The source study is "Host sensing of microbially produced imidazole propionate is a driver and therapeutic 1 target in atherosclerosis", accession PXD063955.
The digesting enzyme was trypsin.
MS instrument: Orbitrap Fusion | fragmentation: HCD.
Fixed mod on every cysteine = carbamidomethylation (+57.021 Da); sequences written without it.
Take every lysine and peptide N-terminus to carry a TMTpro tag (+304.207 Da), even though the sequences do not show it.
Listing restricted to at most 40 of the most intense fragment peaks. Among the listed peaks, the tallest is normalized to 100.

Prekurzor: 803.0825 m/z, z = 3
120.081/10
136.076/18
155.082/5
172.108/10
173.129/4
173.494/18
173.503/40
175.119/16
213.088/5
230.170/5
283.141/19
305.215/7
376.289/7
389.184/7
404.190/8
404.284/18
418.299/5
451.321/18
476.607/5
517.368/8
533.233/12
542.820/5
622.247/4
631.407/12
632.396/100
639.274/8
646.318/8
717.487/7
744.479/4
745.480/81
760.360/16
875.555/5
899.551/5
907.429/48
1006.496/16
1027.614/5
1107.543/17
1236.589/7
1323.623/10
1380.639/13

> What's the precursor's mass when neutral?
Taking the proton mass 1.00728 off the m/z and then multiplying by 3 gives 2406.226 Da.

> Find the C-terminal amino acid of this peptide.
Arginine [R].

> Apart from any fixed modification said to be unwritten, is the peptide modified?
No, none to report.

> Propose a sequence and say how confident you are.
  VLDIPGQGSETVFNIENDR | 99%

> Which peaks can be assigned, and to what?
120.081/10 immonium F
136.076/18 unassigned
155.082/5 PG internal
172.108/10 unassigned
173.129/4 unassigned
173.494/18 unassigned
173.503/40 unassigned
175.119/16 y1
213.088/5 unassigned
230.170/5 unassigned
283.141/19 PGQ internal
305.215/7 tag ion
376.289/7 a1
389.184/7 unassigned
404.190/8 y3
404.284/18 b1
418.299/5 unassigned
451.321/18 unassigned
476.607/5 unassigned
517.368/8 b2
533.233/12 y4
542.820/5 unassigned
622.247/4 unassigned
631.407/12 unassigned
632.396/100 b3
639.274/8 unassigned
646.318/8 y5
717.487/7 a4
744.479/4 unassigned
745.480/81 b4
760.360/16 y6
875.555/5 unassigned
899.551/5 b6
907.429/48 y7
1006.496/16 y8
1027.614/5 b7
1107.543/17 y9
1236.589/7 y10
1323.623/10 y11
1380.639/13 y12

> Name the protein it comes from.
Serine/threonine-protein kinase N2 (Pkn2, Q8BWW9), residues 594 to 612.